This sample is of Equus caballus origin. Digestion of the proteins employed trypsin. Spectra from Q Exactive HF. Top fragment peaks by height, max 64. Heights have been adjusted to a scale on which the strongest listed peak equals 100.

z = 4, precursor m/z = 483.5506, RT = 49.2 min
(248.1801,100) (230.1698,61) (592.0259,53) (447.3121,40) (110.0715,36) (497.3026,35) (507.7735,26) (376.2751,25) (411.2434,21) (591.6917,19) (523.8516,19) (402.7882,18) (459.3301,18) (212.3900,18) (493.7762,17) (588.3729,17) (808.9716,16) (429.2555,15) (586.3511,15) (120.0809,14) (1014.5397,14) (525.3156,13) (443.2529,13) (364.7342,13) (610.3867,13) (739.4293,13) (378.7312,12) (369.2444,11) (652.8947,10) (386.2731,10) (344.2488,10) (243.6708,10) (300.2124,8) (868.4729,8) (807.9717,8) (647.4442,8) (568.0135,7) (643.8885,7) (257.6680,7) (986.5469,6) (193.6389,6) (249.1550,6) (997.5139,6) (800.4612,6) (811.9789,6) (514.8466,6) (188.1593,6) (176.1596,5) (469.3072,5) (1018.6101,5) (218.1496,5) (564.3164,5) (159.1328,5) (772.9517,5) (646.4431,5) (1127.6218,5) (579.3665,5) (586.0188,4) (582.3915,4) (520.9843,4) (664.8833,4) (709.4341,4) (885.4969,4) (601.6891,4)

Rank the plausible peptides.
[TMT6plex]-RQLEEEIK[TMT6plex]AK[TMT6plex] 99%

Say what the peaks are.
193.6389 b1²⁺, 230.1698 cleaved tag, 249.1550 b2-NH3²⁺, 257.6680 b2²⁺, 376.2751 y1, 378.7312 b4²⁺, 386.2731 b1, 402.7882 y3²⁺, 443.2529 b5²⁺, 447.3121 y2, 459.3301 y4²⁺, 497.3026 b2-NH3, 507.7735 b6²⁺, 514.8466 y5-H2O²⁺, 523.8516 y5²⁺, 564.3164 b7²⁺, 579.3665 y6-H2O²⁺, 588.3729 y6²⁺, 610.3867 b3-NH3, 643.8885 y7-H2O²⁺, 652.8947 y7²⁺, 709.4341 y8²⁺, 739.4293 b4-NH3, 868.4729 b5-NH3, 885.4969 b5, 986.5469 a6, 997.5139 b6-NH3, 1014.5397 b6, 1127.6218 b7

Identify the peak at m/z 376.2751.
The peak at m/z 376.2751 is y1: the last residue (K), charge 1+.

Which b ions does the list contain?
b1, b2, b4, b5, b6 and b7.

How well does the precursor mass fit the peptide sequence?
The mass error is -4.5 ppm, as the calculated m/z is 483.5528.

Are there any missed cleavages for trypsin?
Uncut after R1 and K8; total 2.